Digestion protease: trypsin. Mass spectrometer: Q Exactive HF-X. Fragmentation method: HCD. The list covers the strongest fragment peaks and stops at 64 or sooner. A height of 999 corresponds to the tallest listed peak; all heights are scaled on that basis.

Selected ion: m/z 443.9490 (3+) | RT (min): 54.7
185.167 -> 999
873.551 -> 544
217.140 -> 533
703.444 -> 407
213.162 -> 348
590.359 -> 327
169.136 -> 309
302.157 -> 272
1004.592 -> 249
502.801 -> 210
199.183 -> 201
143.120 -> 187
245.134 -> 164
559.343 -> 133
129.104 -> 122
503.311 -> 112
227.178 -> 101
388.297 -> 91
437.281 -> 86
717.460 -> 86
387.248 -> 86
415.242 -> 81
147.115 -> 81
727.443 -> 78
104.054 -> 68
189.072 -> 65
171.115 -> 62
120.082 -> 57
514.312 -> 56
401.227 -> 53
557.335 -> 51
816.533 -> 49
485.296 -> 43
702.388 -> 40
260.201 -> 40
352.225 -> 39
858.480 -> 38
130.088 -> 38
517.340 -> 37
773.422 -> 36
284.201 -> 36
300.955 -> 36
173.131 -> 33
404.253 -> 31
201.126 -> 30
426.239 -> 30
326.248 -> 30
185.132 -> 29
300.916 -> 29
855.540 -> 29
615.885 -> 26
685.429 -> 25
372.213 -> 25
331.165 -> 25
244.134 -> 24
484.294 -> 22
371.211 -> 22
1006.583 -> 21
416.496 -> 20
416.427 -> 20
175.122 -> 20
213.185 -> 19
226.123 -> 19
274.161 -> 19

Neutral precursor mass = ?
The expression (m/z − 1.00728) × 3 evaluates to 1328.825 Da.

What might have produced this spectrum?
VIIMGILSDKLK, probability 99%

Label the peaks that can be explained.
104.05 (imm(M)); 129.10 (y1-18); 130.09 (y1-17); 143.12 (internal-GI-28); 147.12 (y1); 171.12 (internal-GI); 173.13 (internal-LS-28); 185.17 (a2); 189.07 (internal-MG); 199.18 (internal-II-28); 201.13 (internal-LS); 213.16 (b2); 217.14 (internal-IM-28); 227.18 (internal-II); 244.13 (internal-DK); 245.13 (internal-IM); 260.20 (y2); 284.20 (internal-GIL); 302.16 (internal-IMG); 326.25 (b3); 331.17 (internal-SDK); 352.23 (y6^2+); 388.30 (y3); 415.24 (internal-IIMG); 437.28 (y8^2+); 502.80 (y9^2+); 514.31 (b5); 559.34 (y10^2+); 590.36 (y5); 615.89 (y11^2+); 685.43 (y6-18); 703.44 (y6); 816.53 (y7); 855.54 (y8-18); 873.55 (y8); 1004.59 (y9)

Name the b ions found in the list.
b2, b3 and b5.

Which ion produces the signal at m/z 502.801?
m/z 502.801 corresponds to y9^2+, i.e. the last 9 residues (MGILSDKLK), charge 2+.